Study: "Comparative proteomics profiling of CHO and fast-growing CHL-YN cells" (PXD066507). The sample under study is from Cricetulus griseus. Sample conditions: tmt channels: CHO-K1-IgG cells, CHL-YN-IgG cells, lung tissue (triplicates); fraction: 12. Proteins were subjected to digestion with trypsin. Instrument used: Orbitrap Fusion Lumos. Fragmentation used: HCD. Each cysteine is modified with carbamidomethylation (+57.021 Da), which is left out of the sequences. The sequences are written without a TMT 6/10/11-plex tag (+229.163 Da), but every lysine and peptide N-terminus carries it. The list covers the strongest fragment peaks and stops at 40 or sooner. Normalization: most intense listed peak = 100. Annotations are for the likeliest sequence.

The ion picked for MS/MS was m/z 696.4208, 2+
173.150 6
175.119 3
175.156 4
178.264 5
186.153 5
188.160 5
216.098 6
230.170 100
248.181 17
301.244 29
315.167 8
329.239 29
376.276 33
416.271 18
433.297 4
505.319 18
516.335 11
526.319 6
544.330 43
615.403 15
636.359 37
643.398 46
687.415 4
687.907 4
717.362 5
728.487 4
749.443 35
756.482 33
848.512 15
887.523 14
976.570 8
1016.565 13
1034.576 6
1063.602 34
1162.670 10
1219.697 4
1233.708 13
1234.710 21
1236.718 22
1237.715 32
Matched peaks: 376.276 y1, 505.319 y2, 636.359 y3, 749.443 y4, 848.512 y5, 976.570 y6, 1063.602 y7, 329.239 b1, 416.271 b2, 544.330 b3, 643.398 b4, 756.482 b5, 887.523 b6, 1016.565 b7, 526.319 b3-H2O, 301.244 a1, 516.335 a3, 615.403 a4, 728.487 a5, 687.415 precursor-H2O++, 687.907 precursor-NH3++, 216.098 SQ internal, 315.167 SQV internal, 230.170 intact tag
Top candidate: VSQVIMEK
ID confidence: secure
Mods: only the fixed ones; Error: +0.8 ppm; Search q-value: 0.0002; Precursor neutral mass: 1390.827 Da; Order not fixed by the main ion series: none